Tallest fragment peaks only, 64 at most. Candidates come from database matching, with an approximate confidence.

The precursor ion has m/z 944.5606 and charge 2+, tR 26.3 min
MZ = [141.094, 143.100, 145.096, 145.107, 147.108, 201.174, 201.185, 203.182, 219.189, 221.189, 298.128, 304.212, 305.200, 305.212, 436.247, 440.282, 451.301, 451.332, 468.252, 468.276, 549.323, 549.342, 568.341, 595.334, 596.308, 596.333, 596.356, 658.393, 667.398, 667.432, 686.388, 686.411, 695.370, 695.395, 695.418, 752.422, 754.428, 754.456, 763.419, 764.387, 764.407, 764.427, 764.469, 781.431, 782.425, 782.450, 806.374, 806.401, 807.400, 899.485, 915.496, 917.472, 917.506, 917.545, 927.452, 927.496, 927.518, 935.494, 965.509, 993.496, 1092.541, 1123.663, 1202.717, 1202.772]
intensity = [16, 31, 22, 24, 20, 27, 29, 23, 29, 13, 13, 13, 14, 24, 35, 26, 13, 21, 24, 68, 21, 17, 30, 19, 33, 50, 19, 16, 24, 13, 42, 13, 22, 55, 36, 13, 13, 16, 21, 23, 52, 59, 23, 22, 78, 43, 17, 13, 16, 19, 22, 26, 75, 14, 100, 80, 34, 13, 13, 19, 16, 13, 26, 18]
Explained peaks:
305.212,tag ion
436.247,b(1)
658.393,a(3)
686.388,b(3)
764.469,y(4)
1202.717,y(8)
Putative peptide: [+304.2054]-MIHPIIDELAK[+304.2054]
Confidence: 0.90
Next best: none in contention
Modified residues: an iTRAQ 8-plex tag on the N-terminus and an iTRAQ 8-plex tag on K11 | Chemical formula: C72[13C]14H146N20[15N]2O22S | Mass error: -2.5 ppm | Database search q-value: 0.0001 | Protein's organism: Arachis hypogaea

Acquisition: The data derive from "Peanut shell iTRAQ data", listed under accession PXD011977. The sample under study is from Arachis hypogaea. Sample details: run type: fraction series; material: shell; extract: high-pH reversed-phase peptide fraction; itraq channels: mixed treatment conditions. Proteins were proteolysed with trypsin. MS instrument: TripleTOF 5600.